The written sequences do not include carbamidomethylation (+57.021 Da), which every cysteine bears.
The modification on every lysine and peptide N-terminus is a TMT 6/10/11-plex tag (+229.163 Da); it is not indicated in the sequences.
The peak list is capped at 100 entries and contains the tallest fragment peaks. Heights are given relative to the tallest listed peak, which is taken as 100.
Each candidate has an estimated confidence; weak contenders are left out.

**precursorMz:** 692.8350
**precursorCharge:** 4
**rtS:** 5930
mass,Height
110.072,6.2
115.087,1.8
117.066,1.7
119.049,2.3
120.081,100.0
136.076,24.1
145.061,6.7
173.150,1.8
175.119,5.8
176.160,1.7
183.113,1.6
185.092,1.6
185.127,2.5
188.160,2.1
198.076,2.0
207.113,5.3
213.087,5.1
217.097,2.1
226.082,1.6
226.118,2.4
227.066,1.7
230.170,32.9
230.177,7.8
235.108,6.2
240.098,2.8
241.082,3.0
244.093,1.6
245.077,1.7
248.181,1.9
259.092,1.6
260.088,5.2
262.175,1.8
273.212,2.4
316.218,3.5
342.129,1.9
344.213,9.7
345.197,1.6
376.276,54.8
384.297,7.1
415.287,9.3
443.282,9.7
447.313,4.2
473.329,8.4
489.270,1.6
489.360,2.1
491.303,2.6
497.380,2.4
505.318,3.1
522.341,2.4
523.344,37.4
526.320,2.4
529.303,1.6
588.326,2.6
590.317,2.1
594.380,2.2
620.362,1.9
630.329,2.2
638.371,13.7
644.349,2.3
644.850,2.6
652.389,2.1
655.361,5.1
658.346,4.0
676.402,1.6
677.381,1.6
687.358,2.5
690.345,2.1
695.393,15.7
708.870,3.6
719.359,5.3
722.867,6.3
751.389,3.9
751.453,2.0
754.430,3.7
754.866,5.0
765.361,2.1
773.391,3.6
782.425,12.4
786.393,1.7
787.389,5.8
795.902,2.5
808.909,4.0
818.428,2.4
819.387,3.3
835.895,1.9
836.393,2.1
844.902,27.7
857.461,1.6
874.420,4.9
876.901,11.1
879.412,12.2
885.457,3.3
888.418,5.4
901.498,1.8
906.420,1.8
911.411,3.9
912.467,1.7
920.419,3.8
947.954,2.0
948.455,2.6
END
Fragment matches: 376.276 y1 +K, 523.344 y2 +F, 262.175 y2++, 638.371 y3 +D, 695.393 y4 +G, 782.425 y5 +S, 344.213 b1 +N, 443.282 b2 +V, 590.317 b3 +M(+15.99), 719.359 b4 +E, 818.428 b5 +V, 690.345 b9++, 754.866 b10++ +E, 819.387 b11++ +E, 876.901 b12++ +D, 920.419 b13++ +S, 620.362 y3-H2O, 677.381 y4-H2O, 912.467 y6-NH3, 526.320 b3-CH4SO, 655.361 b4-CH4SO, 754.430 b5-CH4SO, 901.498 b6-CH4SO, 911.411 b13-H2O++, 316.218 a1, 415.287 a2, 117.066 internal-SG-CO, 145.061 internal-SG, 207.113 internal-SF-CO, 217.097 internal-SF-H2O, 227.066 internal-ED-H2O, 235.108 internal-SF, 241.082 internal-EE-H2O, 245.077 internal-ED, 259.092 internal-EE, 260.088 internal-SGD, 120.081 F immonium, 230.170 tag ion
Leading candidate: NVM(+15.99)EVFREEEEDSFSGDFK 99%
Elemental formula: C115[13C]8H184N26[15N]2O42S | Matched intensity: 62% | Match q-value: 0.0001 | From protein: Ankyrin repeat and SAM domain-containing protein 4B (ANKS4B, Q8N8V4) | Protein positions: 229-247

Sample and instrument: Sampled organism(s): Homo sapiens. Sample conditions: run type: fraction series; material: cells; fraction: 3. For digestion, trypsin was used. Note that the data were acquired on Q Exactive HF with HCD fragmentation.